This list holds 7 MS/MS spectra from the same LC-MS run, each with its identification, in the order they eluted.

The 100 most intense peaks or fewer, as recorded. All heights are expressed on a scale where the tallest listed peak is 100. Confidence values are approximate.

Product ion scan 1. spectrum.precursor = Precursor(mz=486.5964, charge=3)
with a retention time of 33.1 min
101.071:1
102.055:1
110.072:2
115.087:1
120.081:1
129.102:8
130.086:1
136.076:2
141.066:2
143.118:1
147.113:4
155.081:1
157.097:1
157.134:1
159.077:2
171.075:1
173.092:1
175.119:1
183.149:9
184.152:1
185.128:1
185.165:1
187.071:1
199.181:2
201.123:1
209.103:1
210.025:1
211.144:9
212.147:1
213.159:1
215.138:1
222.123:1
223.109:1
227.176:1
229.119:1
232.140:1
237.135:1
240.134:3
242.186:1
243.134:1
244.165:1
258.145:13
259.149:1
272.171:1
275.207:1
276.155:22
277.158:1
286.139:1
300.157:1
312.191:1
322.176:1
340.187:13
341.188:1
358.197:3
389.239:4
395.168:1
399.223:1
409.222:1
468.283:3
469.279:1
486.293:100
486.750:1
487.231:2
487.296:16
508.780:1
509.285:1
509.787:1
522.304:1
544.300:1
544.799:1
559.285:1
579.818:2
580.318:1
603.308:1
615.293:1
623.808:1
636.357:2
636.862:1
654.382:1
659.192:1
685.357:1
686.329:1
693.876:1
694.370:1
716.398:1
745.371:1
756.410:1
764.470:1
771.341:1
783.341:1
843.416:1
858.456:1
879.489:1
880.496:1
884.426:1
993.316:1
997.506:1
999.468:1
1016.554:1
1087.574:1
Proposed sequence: ADLAAHN[Deamidated]QTFLKK
Est. probability: 95%
PTMs: deamidation on N7
Fragment matches: 147.113 (y1); 275.207 (y2); 764.470 (y6); 879.489 (y7); 1016.554 (y8); 508.780 (y8++); 1087.574 (y9); 544.300 (y9++); 579.818 (y10++); 636.357 (y11++); 693.876 (y12++); 187.071 (b2); 300.157 (b3); 129.102 (y1-H2O); 130.086 (y1-NH3); 685.357 (y12-NH3++); 159.077 (a2); 101.071 (imm Q); 110.072 (imm H); 120.081 (imm F); 509.285 (y8++ isotope); 509.787 (y8++ 2nd isotope); 544.799 (y9++ isotope); 580.318 (y10++ isotope); 636.862 (y11++ isotope); 880.496 (y7 isotope)

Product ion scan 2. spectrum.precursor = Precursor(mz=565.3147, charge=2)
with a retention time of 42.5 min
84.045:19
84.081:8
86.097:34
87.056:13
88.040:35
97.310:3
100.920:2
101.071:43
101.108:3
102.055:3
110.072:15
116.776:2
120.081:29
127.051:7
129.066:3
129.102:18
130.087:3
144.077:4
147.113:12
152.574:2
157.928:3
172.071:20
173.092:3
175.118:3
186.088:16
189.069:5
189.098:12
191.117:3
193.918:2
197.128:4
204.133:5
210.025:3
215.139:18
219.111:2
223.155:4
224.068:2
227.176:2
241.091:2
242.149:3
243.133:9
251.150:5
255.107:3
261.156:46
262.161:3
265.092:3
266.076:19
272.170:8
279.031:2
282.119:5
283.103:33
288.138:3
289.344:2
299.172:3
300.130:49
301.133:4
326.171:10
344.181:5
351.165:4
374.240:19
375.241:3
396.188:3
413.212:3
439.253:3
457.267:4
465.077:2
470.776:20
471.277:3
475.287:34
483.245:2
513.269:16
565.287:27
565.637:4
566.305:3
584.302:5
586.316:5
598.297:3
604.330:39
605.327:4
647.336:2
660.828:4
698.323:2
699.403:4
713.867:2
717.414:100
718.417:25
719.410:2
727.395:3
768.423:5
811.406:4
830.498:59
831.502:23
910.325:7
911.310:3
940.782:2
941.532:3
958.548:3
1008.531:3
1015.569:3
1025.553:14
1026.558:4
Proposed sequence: NGQILETIGGK
Est. probability: 99%
PTMs: none
Fragment matches: 147.113 (y1); 204.133 (y2); 261.156 (y3); 374.240 (y4); 475.287 (y5); 604.330 (y6); 717.414 (y7); 830.498 (y8); 958.548 (y9); 1015.569 (y10); 172.071 (b2); 300.130 (b3); 413.212 (b4); 129.102 (y1-H2O); 130.087 (y1-NH3); 586.316 (y6-H2O); 699.403 (y7-H2O); 941.532 (y9-NH3); 470.776 (y9-H2O++); 282.119 (b3-H2O); 283.103 (b3-NH3); 396.188 (b4-NH3); 87.056 (a1); 144.077 (a2); 186.088 (internal GQ); 197.128 (internal TI-H2O); 215.139 (internal TI); 227.176 (internal IL); 242.149 (internal QI); 243.133 (internal LE); 299.172 (internal GQI); 326.171 (internal LET-H2O); 344.181 (internal LET); 457.267 (internal ILET); 84.045 (imm E-H2O); 84.081 (imm K-NH3); 86.097 (imm L/I); 101.071 (imm Q); 101.108 (imm K); 102.055 (imm E); 262.161 (y3 isotope); 301.133 (b3 isotope); 375.241 (y4 isotope); 471.277 (y9-H2O++ isotope); 718.417 (y7 isotope); 831.502 (y8 isotope)

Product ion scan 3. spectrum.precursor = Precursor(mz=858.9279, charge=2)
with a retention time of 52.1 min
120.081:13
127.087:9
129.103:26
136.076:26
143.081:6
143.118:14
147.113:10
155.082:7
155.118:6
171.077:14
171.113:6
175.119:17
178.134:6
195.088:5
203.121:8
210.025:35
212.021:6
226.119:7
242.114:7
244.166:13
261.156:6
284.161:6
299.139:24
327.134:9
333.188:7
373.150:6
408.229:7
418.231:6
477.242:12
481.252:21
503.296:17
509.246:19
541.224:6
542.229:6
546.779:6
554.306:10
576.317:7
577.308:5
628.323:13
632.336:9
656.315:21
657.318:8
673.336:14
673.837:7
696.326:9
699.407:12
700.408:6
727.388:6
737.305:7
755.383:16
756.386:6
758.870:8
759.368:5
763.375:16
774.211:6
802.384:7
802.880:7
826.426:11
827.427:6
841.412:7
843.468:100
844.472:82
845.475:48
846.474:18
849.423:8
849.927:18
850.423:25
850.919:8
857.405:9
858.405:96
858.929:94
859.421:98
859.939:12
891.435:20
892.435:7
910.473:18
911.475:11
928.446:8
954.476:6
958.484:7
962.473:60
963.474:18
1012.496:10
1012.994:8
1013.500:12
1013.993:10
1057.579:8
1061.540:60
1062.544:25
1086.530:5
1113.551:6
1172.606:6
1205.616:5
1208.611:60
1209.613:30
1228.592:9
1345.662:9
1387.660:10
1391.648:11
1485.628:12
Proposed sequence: LSNGHFVAQMEGLGTR
Est. probability: 99%
PTMs: none
Fragment matches: 175.119 (y1); 333.188 (y3); 503.296 (y5); 632.336 (y6); 763.375 (y7); 891.435 (y8); 962.473 (y9); 1061.540 (y10); 1208.611 (y11); 1345.662 (y12); 673.336 (y12++); 758.870 (y14++); 802.384 (y15++); 509.246 (b5); 656.315 (b6); 755.383 (b7); 826.426 (b8); 954.476 (b9); 481.252 (a5); 628.323 (a6); 727.388 (a7); 849.927 (precursor-H2O++); 858.929 (precursor++); 120.081 (imm F); 657.318 (b6 isotope); 673.837 (y12++ isotope); 756.386 (b7 isotope); 759.368 (y14++ isotope); 802.880 (y15++ isotope); 827.427 (b8 isotope); 850.423 (precursor-H2O++ isotope); 850.919 (precursor-H2O++ 2nd isotope); 892.435 (y8 isotope); 963.474 (y9 isotope); 1062.544 (y10 isotope); 1209.613 (y11 isotope)

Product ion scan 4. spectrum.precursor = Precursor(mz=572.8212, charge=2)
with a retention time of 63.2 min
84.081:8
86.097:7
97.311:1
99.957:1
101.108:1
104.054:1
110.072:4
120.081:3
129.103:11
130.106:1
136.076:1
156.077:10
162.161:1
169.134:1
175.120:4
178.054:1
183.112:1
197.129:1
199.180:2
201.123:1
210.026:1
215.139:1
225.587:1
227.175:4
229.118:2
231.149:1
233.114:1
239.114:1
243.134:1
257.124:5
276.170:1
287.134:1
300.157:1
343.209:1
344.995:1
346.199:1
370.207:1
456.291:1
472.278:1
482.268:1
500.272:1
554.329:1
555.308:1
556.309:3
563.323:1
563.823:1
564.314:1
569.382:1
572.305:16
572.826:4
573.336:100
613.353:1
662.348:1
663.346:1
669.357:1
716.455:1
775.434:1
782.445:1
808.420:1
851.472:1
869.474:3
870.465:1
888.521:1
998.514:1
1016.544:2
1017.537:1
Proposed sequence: KFSLDALITH
Est. probability: 99%
PTMs: none
Fragment matches: 156.077 (y1); 257.124 (y2); 370.207 (y3); 554.329 (y5); 669.357 (y6); 782.445 (y7); 869.474 (y8); 1016.544 (y9); 276.170 (b2); 662.348 (b6); 775.434 (b7); 888.521 (b8); 239.114 (y2-H2O); 101.108 (a1); 564.314 (precursor-NH3++); 183.112 (internal SL-H2O); 197.129 (internal IT-H2O); 199.180 (internal LI-CO); 201.123 (internal SL); 215.139 (internal IT); 227.175 (internal LI); 229.118 (internal LD); 300.157 (internal LDA); 84.081 (imm K-NH3); 86.097 (imm L/I); 110.072 (imm H); 120.081 (imm F); 663.346 (b6 isotope)

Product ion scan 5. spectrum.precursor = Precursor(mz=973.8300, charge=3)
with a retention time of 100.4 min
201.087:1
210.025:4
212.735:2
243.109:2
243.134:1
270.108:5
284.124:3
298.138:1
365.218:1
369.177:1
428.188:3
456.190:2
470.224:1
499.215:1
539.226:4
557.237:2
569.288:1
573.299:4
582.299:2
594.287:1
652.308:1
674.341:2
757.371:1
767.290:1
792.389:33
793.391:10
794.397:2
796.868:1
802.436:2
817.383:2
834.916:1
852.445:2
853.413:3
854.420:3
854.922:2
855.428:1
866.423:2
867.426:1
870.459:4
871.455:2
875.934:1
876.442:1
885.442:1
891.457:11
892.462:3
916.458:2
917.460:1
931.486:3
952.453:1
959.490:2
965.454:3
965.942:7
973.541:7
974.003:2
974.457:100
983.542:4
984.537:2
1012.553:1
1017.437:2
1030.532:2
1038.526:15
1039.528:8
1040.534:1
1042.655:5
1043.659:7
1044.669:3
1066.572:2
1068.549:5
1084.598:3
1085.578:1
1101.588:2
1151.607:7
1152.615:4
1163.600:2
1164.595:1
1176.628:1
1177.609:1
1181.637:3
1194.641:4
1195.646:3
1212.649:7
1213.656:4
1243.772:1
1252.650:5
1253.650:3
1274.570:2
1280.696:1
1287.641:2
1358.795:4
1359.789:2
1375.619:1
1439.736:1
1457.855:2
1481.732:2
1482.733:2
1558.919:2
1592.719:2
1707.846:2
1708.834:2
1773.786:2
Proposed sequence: EAADLKELLTQPGDWTLFVPTNDAFK
Est. probability: 99%
PTMs: none
Fragment matches: 365.218 (y3); 594.287 (y5); 792.389 (y7); 891.457 (y8); 1038.526 (y9); 1151.607 (y10); 1252.650 (y11); 1707.846 (y15); 201.087 (b2); 757.371 (b7); 870.459 (b8); 983.542 (b9); 1084.598 (b10); 1212.649 (b11); 1481.732 (b14); 1163.600 (b21++); 852.445 (b8-H2O); 1066.572 (b10-H2O); 1194.641 (b11-H2O); 875.934 (b16-H2O++); 243.134 (internal EL); 270.108 (internal PGD); 456.190 (internal PGDW); 499.215 (internal PTNDA); 557.237 (internal PGDWT); 793.391 (y7 isotope); 794.397 (y7 2nd isotope); 871.455 (b8 isotope); 876.442 (b16-H2O++ isotope); 892.462 (y8 isotope); 1039.528 (y9 isotope); 1040.534 (y9 2nd isotope); 1152.615 (y10 isotope); 1195.646 (b11-H2O isotope); 1213.656 (b11 isotope); 1253.650 (y11 isotope); 1482.733 (b14 isotope)

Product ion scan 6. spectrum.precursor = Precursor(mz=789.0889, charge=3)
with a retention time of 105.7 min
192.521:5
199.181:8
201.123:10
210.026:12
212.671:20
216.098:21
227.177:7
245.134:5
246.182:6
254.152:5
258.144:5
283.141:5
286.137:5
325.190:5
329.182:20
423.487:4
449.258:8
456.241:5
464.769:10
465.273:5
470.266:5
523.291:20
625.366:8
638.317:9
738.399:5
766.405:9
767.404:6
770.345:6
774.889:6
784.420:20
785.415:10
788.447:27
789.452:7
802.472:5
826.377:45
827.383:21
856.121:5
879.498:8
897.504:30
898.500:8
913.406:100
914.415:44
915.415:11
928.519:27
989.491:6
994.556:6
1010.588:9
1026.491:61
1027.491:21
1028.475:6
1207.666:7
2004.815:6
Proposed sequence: VGADINTILITNLLSGMDYNVK as its M+1 isotope
Est. probability: 90%
PTMs: none
Fragment matches: 246.182 (y2); 523.291 (y4); 638.317 (y5); 826.377 (y7); 913.406 (y8); 1026.491 (y9); 456.241 (b5); 784.420 (b8); 897.504 (b9); 1010.588 (b10); 766.405 (b8-H2O); 879.498 (b9-H2O); 1207.666 (b12-H2O); 199.181 (internal IL-CO); 201.123 (internal LS); 216.098 (internal NT); 227.177 (internal IL); 258.144 (internal LSG); 329.182 (internal INT); 767.404 (b8-H2O isotope); 827.383 (y7 isotope); 898.500 (b9 isotope); 914.415 (y8 isotope); 915.415 (y8 2nd isotope); 1027.491 (y9 isotope)

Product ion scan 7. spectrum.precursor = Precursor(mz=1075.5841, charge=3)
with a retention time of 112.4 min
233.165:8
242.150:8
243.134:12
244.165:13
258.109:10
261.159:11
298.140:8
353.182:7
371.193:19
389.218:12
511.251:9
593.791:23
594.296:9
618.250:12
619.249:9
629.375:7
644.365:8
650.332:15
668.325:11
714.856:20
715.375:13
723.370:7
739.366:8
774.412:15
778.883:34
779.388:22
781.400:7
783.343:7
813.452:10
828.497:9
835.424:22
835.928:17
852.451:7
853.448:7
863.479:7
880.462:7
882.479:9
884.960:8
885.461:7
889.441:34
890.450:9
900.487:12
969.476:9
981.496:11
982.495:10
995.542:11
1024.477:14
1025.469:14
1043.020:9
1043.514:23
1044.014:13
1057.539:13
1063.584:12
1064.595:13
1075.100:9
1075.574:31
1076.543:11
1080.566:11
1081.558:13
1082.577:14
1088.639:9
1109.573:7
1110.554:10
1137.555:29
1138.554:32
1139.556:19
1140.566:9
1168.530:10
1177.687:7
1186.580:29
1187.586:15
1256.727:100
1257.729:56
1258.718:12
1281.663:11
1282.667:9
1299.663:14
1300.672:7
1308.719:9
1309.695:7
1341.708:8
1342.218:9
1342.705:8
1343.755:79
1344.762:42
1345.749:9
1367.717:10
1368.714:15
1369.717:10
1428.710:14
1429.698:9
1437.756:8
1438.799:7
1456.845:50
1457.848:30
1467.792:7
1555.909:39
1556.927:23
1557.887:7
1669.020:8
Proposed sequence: IFQAKN[Deamidated]ADPAELEQIVLSPAFILAAESLPK
Est. probability: 99%
PTMs: deamidation on N6
Fragment matches: 244.165 (y2); 644.365 (y6); 1088.639 (y10); 1256.727 (y12); 1343.755 (y13); 1456.845 (y14); 1555.909 (y15); 1669.020 (y16); 261.159 (b2); 389.218 (b3); 774.412 (b7); 889.441 (b8); 1057.539 (b10); 1186.580 (b11); 593.791 (b11++); 1299.663 (b12); 650.332 (b12++); 1428.710 (b13); 714.856 (b13++); 778.883 (b14++); 835.424 (b15++); 884.960 (b16++); 969.476 (b9-NH3); 1281.663 (b12-H2O); 233.165 (a2); 242.150 (internal QI); 243.134 (internal EL); 258.109 (internal EQ); 298.140 (internal PAE); 353.182 (internal LEQ-H2O); 371.193 (internal LEQ); 668.325 (internal PAELEQ); 594.296 (b11++ isotope); 779.388 (b14++ isotope); 835.928 (b15++ isotope); 885.461 (b16++ isotope); 890.450 (b8 isotope); 1187.586 (b11 isotope); 1257.729 (y12 isotope); 1282.667 (b12-H2O isotope); 1300.672 (b12 isotope); 1344.762 (y13 isotope); 1457.848 (y14 isotope)

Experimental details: Organism of origin: Homo sapiens. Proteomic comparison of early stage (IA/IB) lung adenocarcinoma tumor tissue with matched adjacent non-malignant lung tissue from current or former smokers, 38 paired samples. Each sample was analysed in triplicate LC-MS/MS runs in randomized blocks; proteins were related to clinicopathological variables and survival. Sample details: material: lung tissue; clinical group: lung adenocarcinoma tumor; method: nanoLC-MS/MS, Q Exactive Plus, data-dependent, label-free. Fragmentation: HCD.